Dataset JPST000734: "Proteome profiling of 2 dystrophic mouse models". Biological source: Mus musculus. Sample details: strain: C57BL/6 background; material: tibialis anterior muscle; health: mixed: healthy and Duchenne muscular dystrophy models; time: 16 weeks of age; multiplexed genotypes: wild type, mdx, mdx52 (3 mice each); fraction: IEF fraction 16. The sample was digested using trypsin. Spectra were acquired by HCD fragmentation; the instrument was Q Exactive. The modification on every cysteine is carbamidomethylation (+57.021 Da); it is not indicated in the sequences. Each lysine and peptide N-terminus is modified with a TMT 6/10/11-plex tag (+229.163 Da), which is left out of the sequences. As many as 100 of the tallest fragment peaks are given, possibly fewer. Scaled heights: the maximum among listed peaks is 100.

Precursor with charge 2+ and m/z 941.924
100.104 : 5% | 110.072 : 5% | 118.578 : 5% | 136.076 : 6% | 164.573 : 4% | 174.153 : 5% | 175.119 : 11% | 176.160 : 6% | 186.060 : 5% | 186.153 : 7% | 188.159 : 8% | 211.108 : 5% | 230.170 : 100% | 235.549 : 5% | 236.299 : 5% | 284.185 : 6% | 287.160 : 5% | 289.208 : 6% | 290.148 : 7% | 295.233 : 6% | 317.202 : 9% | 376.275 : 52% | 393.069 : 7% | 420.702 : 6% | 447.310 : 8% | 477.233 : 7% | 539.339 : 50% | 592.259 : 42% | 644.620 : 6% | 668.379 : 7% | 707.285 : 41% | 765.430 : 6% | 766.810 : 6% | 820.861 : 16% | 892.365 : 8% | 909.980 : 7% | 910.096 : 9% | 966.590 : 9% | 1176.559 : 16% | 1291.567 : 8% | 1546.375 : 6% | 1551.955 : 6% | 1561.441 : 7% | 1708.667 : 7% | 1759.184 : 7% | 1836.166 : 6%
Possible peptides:
#1 SCDDGQCYEYK - 99%
Modified residues: only the fixed ones; Molecular formula: C73[13C]8H121N17[15N]2O28S2; Calculated monoisotopic mass: 1881.8279 Da; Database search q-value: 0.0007; Order taken from the database: G5-Q6, C7-Y8
Fragment matches:
376.275,y_1
539.339,y_2
668.379,y_3
1176.559,y_7
317.202,b_1
477.233,b_2
592.259,b_3
707.285,b_4
892.365,b_6
289.208,a_1
136.076,immonium Y
230.170,tag ion